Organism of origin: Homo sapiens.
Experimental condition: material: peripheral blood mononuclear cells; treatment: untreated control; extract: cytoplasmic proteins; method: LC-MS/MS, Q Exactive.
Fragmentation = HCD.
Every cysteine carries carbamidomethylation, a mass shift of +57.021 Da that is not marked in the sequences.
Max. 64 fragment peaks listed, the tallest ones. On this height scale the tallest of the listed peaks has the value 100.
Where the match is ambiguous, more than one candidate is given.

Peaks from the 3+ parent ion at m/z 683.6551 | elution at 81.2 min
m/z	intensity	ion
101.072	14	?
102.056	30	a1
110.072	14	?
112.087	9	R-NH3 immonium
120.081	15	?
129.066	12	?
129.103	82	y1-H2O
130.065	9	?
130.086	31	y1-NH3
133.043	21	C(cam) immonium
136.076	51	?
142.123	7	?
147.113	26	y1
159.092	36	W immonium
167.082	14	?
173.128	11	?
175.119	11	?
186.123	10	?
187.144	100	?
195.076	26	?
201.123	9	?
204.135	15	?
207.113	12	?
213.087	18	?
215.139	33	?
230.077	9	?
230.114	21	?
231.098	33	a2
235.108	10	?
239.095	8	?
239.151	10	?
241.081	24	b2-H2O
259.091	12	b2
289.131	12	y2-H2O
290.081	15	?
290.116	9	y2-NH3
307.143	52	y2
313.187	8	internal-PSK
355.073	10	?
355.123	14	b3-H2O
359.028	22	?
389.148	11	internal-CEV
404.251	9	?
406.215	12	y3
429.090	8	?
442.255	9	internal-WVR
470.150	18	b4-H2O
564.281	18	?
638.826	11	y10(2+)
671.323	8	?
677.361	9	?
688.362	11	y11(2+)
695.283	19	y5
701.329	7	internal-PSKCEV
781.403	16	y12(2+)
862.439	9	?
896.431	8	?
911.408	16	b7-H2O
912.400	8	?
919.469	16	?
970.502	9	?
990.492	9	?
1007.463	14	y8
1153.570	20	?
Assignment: EENDWVRLPSKCEVCK, probability 0.99
PTMs: only the fixed ones | Molecular formula: C86H137N25O29S2 | Theoretical neutral mass: 2047.9455 Da | Precursor error: -1.0 ppm | Explained intensity: 47% | Protein: Protein canopy homolog 3 (CNPY3, Q9BT09) | Observed mass: 2047.943 Da | Order taken from the database: N3-D4, R7-L8, P9-K11, C12-E13